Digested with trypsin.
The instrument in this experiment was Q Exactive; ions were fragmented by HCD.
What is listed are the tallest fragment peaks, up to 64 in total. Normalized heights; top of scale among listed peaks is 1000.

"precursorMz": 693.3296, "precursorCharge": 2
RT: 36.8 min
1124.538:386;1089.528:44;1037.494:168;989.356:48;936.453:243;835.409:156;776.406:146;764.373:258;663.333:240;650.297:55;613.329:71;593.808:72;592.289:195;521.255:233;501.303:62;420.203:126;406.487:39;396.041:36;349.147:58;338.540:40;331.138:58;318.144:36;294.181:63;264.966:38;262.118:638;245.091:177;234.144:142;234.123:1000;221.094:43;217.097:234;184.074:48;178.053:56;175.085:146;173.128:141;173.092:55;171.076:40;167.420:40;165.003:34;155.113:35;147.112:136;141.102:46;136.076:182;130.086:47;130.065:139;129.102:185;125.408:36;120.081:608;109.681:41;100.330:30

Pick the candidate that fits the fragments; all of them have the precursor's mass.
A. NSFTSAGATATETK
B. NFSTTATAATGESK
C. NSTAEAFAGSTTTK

Option B. Ion matches (b and y): 4 for A, 13 for B and 1 for C.

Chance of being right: 99%
Ions assigned:
a2: 234.123
b2: 262.118
imm F: 120.081
y12: 1124.538
y8: 764.373
y10: 936.453
y7: 663.333
y5: 521.255
y6: 592.289
y1-H2O: 129.102
b2-NH3: 245.091
y11: 1037.494
y9: 835.409
y2: 234.144
y1: 147.112
y4: 420.203
b3-H2O: 331.138
b3: 349.147
int. TA: 173.092
y1-NH3: 130.086